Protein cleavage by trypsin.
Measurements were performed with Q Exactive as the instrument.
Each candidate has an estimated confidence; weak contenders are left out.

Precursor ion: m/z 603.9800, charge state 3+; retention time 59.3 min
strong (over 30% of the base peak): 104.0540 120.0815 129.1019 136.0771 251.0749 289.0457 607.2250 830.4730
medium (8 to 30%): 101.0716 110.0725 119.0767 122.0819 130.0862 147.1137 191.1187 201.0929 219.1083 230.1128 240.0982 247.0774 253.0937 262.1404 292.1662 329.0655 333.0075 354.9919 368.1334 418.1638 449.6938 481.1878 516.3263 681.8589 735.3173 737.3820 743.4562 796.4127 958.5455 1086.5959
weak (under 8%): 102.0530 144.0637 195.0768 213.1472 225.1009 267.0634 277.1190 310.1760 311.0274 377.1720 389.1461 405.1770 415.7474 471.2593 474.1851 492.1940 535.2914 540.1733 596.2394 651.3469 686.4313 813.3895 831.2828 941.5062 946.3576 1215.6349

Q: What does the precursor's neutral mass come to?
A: Using (m/z − 1.00728) × 3, the mass is 1808.918 Da.

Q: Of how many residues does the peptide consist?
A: A total of 16 residues.

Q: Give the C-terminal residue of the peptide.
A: K = lysine.

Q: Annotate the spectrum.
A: y1+ +K 147.1137, y4+ +NVR 516.3263, y6+ +GL 686.4313, y7+ +G 743.4562, y8+ +S 830.4730, y8++ 415.7474, y9+ +Q 958.5455, y10+ +Q 1086.5959, y11+ +E 1215.6349, y12++ +F 681.8589, y14++ +TQ 796.4127, y1-H2O+ 129.1019, y1-NH3+ 130.0862, y9-NH3+ 941.5062, y9-NH3++ 471.2593, y10-NH3++ 535.2914, y13-NH3++ 737.3820, a2+ 191.1187, a3+ 292.1662, internal QFE 405.1770, imm(Q) 101.0716, imm(F) 120.0815

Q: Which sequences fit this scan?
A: FATQFEQQSGGLNVRK
Confidence in the match: very high

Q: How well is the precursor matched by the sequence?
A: Error in ppm: +0.7 (calculated m/z 603.9796).